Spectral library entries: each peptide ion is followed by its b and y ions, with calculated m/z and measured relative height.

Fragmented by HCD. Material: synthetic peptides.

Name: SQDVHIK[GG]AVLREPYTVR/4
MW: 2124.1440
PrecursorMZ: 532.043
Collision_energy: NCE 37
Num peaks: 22
175.1190 260 y1+
216.0979 140 b2+
274.1874 30 y2+
318.1792 20 y5++
331.1248 40 b3+
375.2350 50 y3+
460.7511 40 y7++
517.2931 120 y8++
520.3070 20 y12+++
538.2984 30 y4+
565.9933 819 y13+++
566.8273 160 y9++
599.0161 120 y14+++
602.3458 539 y10++
603.3355 70 b10++
635.3511 260 y5+
637.3584 210 y15+++
723.4148 839 y11++
764.3937 100 y6+
779.9568 999 y12++
848.4863 310 y13++
898.0205 20 y14++

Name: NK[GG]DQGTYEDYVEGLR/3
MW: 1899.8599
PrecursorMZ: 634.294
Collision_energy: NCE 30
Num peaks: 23
175.1190 140 y1+
287.1714 40 y5++
288.2030 40 y2+
345.2245 539 y3+
357.1881 180 b2+
368.7030 40 y6++
379.6750 50 b6++
461.2067 40 b7++
472.2150 80 b3+
474.2671 989 y4+
573.3355 999 y5+
583.2415 110 b9++
600.2736 90 b4+
657.2951 90 b5+
736.3988 529 y6+
758.3428 270 b6+
851.4258 999 y7+
921.4061 160 b7+
980.4683 460 y8+
1050.4487 50 b8+
1143.5317 130 y9+
1165.4756 220 b9+
1328.5389 70 b10+

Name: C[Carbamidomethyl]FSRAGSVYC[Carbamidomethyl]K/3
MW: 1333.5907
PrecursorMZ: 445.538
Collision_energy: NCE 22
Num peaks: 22
147.1128 50 y1+
235.6070 10 y3++
276.1234 20 b4++
285.1412 30 y4++
307.1435 60 y2+
308.1064 60 b2+
311.6419 20 b5++
328.6573 10 y5++
340.1527 30 b6++
383.6687 30 b7++
433.2029 20 b8++
470.2068 250 y3+
470.7371 40 y8++
514.2531 999 y9++
569.2752 70 y4+
587.7873 380 y10++
656.3073 50 y5+
679.2980 10 b6+
713.3287 40 y6+
766.3301 30 b7+
784.3658 10 y7+
865.3985 30 b8+

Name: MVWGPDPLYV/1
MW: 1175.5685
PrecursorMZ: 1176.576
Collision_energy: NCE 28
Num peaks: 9
281.1496 190 y2+
474.2169 270 b4+
491.2864 989 y4+
686.2966 190 b6+
703.3661 609 y6+
760.3876 589 y7+
896.4335 450 b8+
946.4669 999 y8+
1059.4968 320 b9+

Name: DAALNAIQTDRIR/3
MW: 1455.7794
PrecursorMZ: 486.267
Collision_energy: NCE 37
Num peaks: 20
175.1190 280 y1+
187.0713 999 b2+
222.6557 140 y3++
258.1085 310 b3+
280.1692 10 y4++
288.2030 90 y2+
330.6930 20 y5++
394.7223 90 y6++
444.3041 220 y3+
451.2643 190 y7++
486.7829 360 y8++
543.8044 859 y9++
559.3311 20 y4+
600.3464 589 y10++
635.8649 569 y11++
660.3787 40 y5+
671.3835 20 y12++
788.4373 50 y6+
901.5214 20 y7+
972.5585 20 y8+

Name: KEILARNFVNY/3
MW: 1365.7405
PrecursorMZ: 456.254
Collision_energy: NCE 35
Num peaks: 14
182.0812 999 y1+
258.1448 90 b2+
296.1241 160 y2+
356.2292 60 b6++
371.2289 160 b3+
413.2507 789 b7++
484.3130 40 b4+
486.7849 959 b8++
536.3191 150 b9++
593.3406 80 b10++
711.4512 10 b6+
825.4941 40 b7+
972.5625 50 b8+
1071.6310 10 b9+

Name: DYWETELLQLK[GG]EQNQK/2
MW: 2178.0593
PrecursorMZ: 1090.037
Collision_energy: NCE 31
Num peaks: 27
147.1128 80 y1+
275.1714 90 y2+
279.0975 190 b2+
389.2143 290 y3+
465.1768 470 b3+
517.2729 300 y4+
594.2195 500 b4+
621.8437 30 y9++
646.3155 739 y5+
678.3857 30 y10++
695.2672 230 b5+
793.4308 100 y12++
824.3098 420 b6+
857.9521 60 y13++
888.4534 999 y6+
937.3938 500 b7+
950.9918 130 y14++
1001.5374 969 y7+
1050.4779 220 b8+
1129.5961 969 y8+
1178.5364 70 b9+
1242.6801 919 y9+
1291.6205 90 b10+
1355.7642 500 y10+
1484.8068 290 y11+
1585.8544 320 y12+
1714.8970 150 y13+

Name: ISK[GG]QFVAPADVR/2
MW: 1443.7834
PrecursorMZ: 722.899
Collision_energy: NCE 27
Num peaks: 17
175.1190 110 y1+
201.1234 30 b2+
274.1874 559 y2+
389.2143 30 y3+
443.2613 180 b3+
557.3042 729 y5+
571.3198 130 b4+
628.3413 959 y6+
666.3569 360 y11++
718.3882 160 b5+
727.4097 579 y7+
817.4567 250 b6+
874.4781 999 y8+
888.4938 240 b7+
1002.5367 619 y9+
1171.6106 80 b10+
1331.7067 20 y11+

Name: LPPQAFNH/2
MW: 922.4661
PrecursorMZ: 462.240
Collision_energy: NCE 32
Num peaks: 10
156.0768 310 y1+
211.1441 180 b2+
270.1197 160 y2+
357.1719 360 y6++
405.6983 999 y7++
417.1881 120 y3+
488.2252 190 y4+
616.2838 70 y5+
713.3365 899 y6+
810.3893 80 y7+

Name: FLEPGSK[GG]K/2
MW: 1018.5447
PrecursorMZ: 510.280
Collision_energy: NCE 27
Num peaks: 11
147.1128 40 y1+
261.1598 460 b2+
315.6821 80 y5++
380.2034 30 y6++
389.2507 30 y2+
390.2024 200 b3+
476.2827 20 y3+
533.3042 50 y4+
630.3569 999 y5+
759.3995 270 y6+
872.4836 30 y7+